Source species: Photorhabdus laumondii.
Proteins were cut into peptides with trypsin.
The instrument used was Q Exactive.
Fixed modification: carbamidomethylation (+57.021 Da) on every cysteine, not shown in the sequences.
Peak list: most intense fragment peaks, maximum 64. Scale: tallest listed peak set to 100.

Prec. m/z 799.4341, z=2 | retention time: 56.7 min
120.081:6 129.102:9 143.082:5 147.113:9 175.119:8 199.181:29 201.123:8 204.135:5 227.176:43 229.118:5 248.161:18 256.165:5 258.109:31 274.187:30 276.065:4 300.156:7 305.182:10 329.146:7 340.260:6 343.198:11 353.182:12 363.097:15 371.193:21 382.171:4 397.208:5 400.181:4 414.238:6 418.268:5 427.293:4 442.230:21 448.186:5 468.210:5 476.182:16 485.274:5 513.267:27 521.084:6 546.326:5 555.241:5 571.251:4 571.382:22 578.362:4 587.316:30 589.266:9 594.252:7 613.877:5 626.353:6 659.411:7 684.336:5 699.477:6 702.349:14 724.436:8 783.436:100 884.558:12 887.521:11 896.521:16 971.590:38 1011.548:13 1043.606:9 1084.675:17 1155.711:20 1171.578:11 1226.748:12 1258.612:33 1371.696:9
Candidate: LLISCDIPVPTDVR
Estimated confidence: 99%
Modified residues: only the fixed ones; Elemental formula: C70H120N18O22S; Calculated mass: 1596.8545 Da; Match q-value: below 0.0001; Protein match: Phosphoglycerate kinase (pgk, Q7N7Z5); Position in protein: 245-258; Species: Photorhabdus laumondii; Observed mass: 1596.854 Da; Residues whose order the peaks leave open: C5-D6, P8-V9, P10-D12
Fragment matches: 175.119 [y1 +R], 274.187 [y2 +V], 783.436 [y7], 896.521 [y8 +I], 1171.578 [y10 +CD], 1258.612 [y11 +S], 1371.696 [y12 +I], 227.176 [b2 +LL], 340.260 [b3 +I], 427.293 [b4 +S], 702.349 [b6 +CD], 1011.548 [b9 +IPV], 684.336 [b6-H2O], 199.181 [a2], 201.123 [int(IS)], 229.118 [int(DI)], 276.065 [int(CD)], 363.097 [int(SCD)], 476.182 [int(ISCD)]